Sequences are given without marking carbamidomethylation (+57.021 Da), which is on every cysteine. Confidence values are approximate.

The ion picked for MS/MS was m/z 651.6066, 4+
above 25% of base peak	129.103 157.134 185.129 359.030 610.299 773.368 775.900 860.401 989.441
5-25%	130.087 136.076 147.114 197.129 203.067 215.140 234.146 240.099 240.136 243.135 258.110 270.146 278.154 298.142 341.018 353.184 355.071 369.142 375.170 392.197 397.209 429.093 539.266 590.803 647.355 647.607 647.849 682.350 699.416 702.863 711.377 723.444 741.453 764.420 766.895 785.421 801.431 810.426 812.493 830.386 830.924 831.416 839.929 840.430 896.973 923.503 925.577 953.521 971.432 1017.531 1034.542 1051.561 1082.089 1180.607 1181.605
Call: LAEKKELLQEQLEQLQREYSK - 99%
PTMs: none
Molecular formula: C114H191N31O38
Theoretical neutral mass: 2602.3966 Da
Precursor error: +0.3 ppm
Bond coverage: 16 of 20
Protein: NF-kappa-B essential modulator (IKBKG, Q9Y6K9)
Observed mass: 2602.397 Da
Order not shown by the fragments: L1-A2, E3-K5, R17-E18
Peak identities:
147.11  y1
234.15  y2
397.21  y3
682.35  y5
810.43  y6
923.50  y7
1051.56  y8
1180.61  y9
590.80  y9(2+)
647.36  y10(2+)
711.38  y11(2+)
775.90  y12(2+)
839.93  y13(2+)
1017.53  y16(2+)
185.13  b2
699.42  b6
812.49  b7
925.58  b8
129.10  y1-H2O
130.09  y1-NH3
1034.54  y8-NH3
702.86  y11-NH3(2+)
766.90  y12-H2O(2+)
830.92  y13-H2O(2+)
831.42  y13-NH3(2+)
157.13  a2
136.08  imm Y
840.43  y13(2+) iso1
1181.61  y9 iso1

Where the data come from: The sample was sourced from Homo sapiens. Proteins were digested with trypsin. The experiment used HCD for fragmentation.